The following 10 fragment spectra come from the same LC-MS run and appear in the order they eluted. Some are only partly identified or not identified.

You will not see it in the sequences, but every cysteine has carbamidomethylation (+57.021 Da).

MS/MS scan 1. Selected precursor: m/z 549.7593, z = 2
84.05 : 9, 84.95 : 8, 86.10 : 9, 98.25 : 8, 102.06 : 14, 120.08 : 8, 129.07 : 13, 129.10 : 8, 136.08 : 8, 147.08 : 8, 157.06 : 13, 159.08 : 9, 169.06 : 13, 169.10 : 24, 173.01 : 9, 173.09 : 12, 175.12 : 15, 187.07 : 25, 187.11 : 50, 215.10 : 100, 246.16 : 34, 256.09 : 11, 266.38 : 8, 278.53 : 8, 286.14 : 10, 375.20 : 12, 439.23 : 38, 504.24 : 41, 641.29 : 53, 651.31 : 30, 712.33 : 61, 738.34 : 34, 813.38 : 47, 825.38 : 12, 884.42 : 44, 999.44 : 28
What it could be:
- VDATASDTYR | confident, 99%
Fragment assignments: {"175.12": "y1", "439.23": "y3", "641.29": "y5", "712.33": "y6", "813.38": "y7", "884.42": "y8", "999.44": "y9", "215.10": "b2", "286.14": "b3", "187.11": "a2", "159.08": "internal AS", "173.09": "internal AT", "187.07": "internal DA", "136.08": "imm Y"}

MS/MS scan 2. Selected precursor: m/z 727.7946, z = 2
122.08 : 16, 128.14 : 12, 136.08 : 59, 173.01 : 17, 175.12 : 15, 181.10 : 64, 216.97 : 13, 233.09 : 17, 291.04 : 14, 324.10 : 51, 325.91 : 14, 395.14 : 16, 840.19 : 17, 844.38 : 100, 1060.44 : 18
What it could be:
- YCATDPDNDLDR | probable, 90%
Fragment assignments: {"175.12": "y1", "844.38": "y7", "1060.44": "y9", "324.10": "b2", "395.14": "b3", "136.08": "imm Y"}

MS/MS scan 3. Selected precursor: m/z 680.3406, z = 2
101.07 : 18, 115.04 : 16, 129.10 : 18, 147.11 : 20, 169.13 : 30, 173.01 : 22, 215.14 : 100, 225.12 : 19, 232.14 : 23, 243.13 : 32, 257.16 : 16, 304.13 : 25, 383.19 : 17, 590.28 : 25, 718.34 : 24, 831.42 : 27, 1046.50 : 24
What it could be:
- ELASQIQDEAQK | confident, 99%
Fragment assignments: {"147.11": "y1", "590.28": "y5", "718.34": "y6", "831.42": "y7", "1046.50": "y9", "243.13": "b2", "129.10": "y1-H2O", "257.16": "y2-H2O", "225.12": "b2-H2O", "383.19": "b4-H2O", "215.14": "a2", "101.07": "imm Q"}

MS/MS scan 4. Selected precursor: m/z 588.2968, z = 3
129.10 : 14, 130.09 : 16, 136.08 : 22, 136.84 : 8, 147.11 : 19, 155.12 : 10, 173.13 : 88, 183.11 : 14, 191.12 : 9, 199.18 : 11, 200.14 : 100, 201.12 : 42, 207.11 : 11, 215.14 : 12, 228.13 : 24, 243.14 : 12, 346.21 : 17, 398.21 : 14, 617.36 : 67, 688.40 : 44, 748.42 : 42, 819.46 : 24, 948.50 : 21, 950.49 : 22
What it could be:
- SLSNEADSASIAGTIAGAK | probable, 90%
Fragment assignments: {"147.11": "y1", "346.21": "y4", "617.36": "y7", "688.40": "y8", "201.12": "b2", "129.10": "y1-H2O", "130.09": "y1-NH3", "200.14": "y2-H2O", "183.11": "b2-H2O", "173.13": "a2", "215.14": "internal TI"}

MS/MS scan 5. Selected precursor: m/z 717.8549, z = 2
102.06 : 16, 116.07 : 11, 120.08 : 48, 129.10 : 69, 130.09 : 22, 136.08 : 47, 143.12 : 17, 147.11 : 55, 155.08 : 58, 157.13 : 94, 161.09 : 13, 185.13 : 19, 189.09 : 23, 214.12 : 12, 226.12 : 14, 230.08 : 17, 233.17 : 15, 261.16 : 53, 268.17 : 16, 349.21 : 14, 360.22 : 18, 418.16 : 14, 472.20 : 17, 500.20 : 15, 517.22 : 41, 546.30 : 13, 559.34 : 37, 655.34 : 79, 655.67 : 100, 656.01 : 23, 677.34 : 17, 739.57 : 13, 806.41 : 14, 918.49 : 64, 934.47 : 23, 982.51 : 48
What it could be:
- STDNVLQMWVNK | confident, 99%
Fragment assignments: {"147.11": "y1", "261.16": "y2", "360.22": "y3", "546.30": "y4", "677.34": "y5", "918.49": "y7", "189.09": "b2", "418.16": "b4", "517.22": "b5", "129.10": "y1-H2O", "130.09": "y1-NH3", "500.20": "b5-NH3", "161.09": "a2"}

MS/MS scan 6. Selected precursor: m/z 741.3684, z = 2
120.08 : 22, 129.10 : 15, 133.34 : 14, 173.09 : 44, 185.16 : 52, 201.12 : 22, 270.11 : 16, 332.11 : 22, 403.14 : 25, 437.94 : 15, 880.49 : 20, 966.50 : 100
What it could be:
- ATDDLPLNFGFSGK | possible, 60%
- anything else | possible, 40%
Fragment assignments: {"966.50": "y9", "173.09": "b2", "403.14": "b4", "129.10": "y1-H2O", "270.11": "b3-H2O", "332.11": "internal TDD", "120.08": "imm F"}

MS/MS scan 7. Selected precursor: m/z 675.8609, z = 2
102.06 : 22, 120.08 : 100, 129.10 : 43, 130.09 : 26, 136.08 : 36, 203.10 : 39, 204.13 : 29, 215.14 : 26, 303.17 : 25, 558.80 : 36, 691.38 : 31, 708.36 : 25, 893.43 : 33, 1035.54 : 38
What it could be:
- TTIDLVEMTLSK | probable, 90%
Fragment assignments: {"708.36": "y6", "1035.54": "y9", "203.10": "b2", "129.10": "y1-H2O", "130.09": "y1-NH3", "102.06": "imm E"}

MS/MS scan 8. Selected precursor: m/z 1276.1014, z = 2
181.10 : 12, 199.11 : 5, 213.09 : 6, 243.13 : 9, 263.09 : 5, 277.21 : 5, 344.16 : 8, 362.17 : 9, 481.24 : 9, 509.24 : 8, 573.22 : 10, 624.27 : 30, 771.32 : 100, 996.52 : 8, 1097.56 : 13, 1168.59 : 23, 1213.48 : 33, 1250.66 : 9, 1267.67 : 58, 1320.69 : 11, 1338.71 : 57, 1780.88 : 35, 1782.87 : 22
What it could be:
- ELLFLDQHTAVAPDTEPTYFDE | probable, 90%
Fragment assignments: {"263.09": "y2", "573.22": "y4", "771.32": "y6", "1213.48": "y10", "243.13": "b2", "996.52": "b8", "1097.56": "b9", "1168.59": "b10", "1267.67": "b11", "1338.71": "b12", "1780.88": "b16", "1250.66": "b11-NH3", "1320.69": "b12-H2O", "181.10": "internal PT-H2O", "199.11": "internal PT", "213.09": "internal PD", "344.16": "internal PTY-H2O", "362.17": "internal PTY", "509.24": "internal PTYF", "624.27": "internal PTYFD"}

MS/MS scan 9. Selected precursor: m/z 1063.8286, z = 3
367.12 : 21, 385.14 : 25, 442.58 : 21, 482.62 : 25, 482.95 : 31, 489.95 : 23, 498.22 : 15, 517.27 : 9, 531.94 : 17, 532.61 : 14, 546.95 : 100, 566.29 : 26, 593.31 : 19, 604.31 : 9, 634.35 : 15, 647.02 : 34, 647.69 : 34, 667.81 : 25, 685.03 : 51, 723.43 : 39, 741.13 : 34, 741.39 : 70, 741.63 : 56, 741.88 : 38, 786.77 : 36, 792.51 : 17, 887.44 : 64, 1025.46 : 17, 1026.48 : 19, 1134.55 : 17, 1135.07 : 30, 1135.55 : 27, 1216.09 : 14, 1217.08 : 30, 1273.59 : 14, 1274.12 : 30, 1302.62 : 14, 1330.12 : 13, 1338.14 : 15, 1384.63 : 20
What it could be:
- EDGTLQDYGLNAVCTHLGCVVPWSAANNK | probable, 90%
Fragment assignments: {"517.27": "y5", "604.31": "y6", "887.44": "y8", "1302.62": "y12", "1134.55": "y21^2+", "1216.09": "y22^2+", "1273.59": "y23^2+", "385.14": "b4-H2O", "498.22": "b5-H2O"}

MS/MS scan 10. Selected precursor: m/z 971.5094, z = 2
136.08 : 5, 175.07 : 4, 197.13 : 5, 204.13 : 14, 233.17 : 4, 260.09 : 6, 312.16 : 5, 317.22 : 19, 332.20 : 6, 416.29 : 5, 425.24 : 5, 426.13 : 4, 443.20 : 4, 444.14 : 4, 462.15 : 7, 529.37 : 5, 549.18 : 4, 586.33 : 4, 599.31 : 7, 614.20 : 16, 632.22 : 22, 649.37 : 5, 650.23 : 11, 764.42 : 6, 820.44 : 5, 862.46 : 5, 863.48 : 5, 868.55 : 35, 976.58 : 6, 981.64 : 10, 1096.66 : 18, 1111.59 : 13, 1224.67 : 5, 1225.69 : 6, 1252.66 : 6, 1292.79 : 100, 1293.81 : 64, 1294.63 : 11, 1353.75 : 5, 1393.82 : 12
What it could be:
- DSSDGSTPVDLPLELVLGK | probable, 90%
Fragment assignments: {"204.13": "y2", "317.22": "y3", "416.29": "y4", "529.37": "y5", "868.55": "y8", "981.64": "y9", "1096.66": "y10", "1292.79": "y12", "1393.82": "y13", "462.15": "b5", "549.18": "b6", "650.23": "b7", "444.14": "b5-H2O", "632.22": "b7-H2O", "175.07": "a2", "197.13": "internal PV", "260.09": "internal SDG", "312.16": "internal PVD", "425.24": "internal PVDL"}

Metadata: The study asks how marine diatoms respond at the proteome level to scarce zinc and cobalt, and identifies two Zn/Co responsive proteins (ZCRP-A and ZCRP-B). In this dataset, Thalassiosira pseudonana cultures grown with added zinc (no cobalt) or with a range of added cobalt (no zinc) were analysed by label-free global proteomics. The sample: organism: Thalassiosira pseudonana; strain: CCMP1335; material: whole cells; treatment: zinc added (no cobalt); time: log phase; medium: EDTA-buffered trace metal seawater medium. The peptides result from digestion with trypsin. Instrument = Q Exactive.